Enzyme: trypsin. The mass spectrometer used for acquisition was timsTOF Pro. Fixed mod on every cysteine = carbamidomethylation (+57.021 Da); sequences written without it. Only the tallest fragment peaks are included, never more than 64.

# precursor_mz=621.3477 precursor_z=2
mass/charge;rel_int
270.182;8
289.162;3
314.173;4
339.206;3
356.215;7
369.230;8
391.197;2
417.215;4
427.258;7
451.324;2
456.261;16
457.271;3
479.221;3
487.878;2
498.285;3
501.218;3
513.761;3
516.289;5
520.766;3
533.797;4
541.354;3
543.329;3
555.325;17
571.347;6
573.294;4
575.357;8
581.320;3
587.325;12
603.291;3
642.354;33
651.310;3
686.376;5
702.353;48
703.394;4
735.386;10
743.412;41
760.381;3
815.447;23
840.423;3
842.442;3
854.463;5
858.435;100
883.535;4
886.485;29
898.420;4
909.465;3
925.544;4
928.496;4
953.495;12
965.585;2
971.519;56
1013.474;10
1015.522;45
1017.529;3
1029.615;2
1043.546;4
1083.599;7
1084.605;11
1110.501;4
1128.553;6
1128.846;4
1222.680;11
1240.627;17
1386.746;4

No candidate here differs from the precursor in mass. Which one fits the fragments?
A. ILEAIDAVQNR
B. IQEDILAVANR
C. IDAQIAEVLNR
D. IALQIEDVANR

Which one? A, ILEAIDAVQNR. The b and y ions that match come to 10 for A, 1 for B, 1 for C and 1 for D.

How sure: 99%
Marked peaks: y2 289.162, internal LEA 314.173, b3 356.215, y3 417.215, b4 427.258, y4 516.289, y5 587.325, y6 702.353, y7 815.447, y8 886.485, y9 1015.522
Looks chimeric with: GVILDTSVSPPR (2+), giving b3 270.182, y5 555.325, y6 642.354, b7 686.376, y8 858.435, y9 971.519, y10 1084.605